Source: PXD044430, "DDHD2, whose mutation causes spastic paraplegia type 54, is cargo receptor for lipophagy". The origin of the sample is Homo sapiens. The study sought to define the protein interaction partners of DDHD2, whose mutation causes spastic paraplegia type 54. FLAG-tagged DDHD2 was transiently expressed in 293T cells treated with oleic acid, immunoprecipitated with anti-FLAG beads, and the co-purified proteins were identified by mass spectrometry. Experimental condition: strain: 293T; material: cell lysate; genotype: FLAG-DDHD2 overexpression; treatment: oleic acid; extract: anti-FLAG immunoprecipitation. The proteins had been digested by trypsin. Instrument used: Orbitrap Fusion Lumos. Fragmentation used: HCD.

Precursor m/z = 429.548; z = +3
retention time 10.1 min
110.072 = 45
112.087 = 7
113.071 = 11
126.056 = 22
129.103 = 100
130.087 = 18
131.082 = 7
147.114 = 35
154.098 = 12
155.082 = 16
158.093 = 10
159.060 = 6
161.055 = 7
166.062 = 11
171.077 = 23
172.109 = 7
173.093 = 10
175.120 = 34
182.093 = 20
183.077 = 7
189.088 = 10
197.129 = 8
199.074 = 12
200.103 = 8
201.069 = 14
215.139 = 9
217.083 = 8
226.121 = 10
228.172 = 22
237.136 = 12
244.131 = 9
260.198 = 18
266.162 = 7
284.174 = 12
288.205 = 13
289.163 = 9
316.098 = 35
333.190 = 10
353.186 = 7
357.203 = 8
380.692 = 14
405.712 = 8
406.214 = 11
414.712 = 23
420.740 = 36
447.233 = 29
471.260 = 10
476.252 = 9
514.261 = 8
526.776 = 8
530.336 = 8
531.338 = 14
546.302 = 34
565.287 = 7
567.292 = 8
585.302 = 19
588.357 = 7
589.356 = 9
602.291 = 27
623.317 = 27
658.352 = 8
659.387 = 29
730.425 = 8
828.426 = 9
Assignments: 147.114 (y1), 284.174 (y2), 514.261 (y4), 585.302 (y5), 357.203 (y6 2+), 828.426 (y7), 414.712 (y7 2+), 471.260 (y8 2+), 217.083 (b2), 129.103 (y1-H2O), 130.087 (y1-NH3), 266.162 (y2-H2O), 567.292 (y5-H2O), 405.712 (y7-H2O 2+), 526.776 (y9-H2O 2+), 199.074 (b2-H2O), 189.088 (a2), 110.072 (imm H)
ID: ESEIDKATEHK (99%)
Elemental formula: C53H87N15O22
Bond coverage: 8 of 10
Source protein: Oxysterol-binding protein-related protein 11 (OSBPL11, Q9BXB4)
Location: 687-697
Observed mass: 1285.622 Da
Apparently also in the isolation window: QAIVNASR [z=2] - 175.120 (y1), 200.103 (b2), 333.190 (y3), 447.233 (y4), 546.302 (y5), 659.387 (y6), 730.425 (y7)